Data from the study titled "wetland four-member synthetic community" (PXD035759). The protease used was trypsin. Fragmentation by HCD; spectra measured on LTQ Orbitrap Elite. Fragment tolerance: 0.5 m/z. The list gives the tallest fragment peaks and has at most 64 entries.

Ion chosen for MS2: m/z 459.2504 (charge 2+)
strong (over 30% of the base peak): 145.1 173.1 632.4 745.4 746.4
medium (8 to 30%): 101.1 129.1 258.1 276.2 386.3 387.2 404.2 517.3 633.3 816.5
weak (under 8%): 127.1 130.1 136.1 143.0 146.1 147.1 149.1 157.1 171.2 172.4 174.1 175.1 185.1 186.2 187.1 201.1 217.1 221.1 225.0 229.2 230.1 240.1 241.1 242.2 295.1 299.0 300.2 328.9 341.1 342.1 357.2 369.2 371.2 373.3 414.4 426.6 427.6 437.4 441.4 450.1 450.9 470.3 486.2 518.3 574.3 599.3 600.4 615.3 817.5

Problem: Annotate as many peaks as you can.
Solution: 147.1 -> y1+ +K; 276.2 -> y2+ +E; 404.2 -> y3+ +Q; 517.3 -> y4+ +L; 632.4 -> y5+ +D; 745.4 -> y6+ +L; 816.5 -> y7+ +A; 173.1 -> b2+ +TA; 129.1 -> y1-H2O+; 386.3 -> y3-H2O+; 387.2 -> y3-NH3+; 615.3 -> y5-NH3+; 145.1 -> a2+; 258.1 -> a3+ or y2-H2O+; 518.3 -> y4+ isotope; 633.3 -> y5+ isotope; 746.4 -> y6+ isotope; 817.5 -> y7+ isotope

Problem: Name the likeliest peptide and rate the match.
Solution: TALDLQEK
Chance of being right: 99%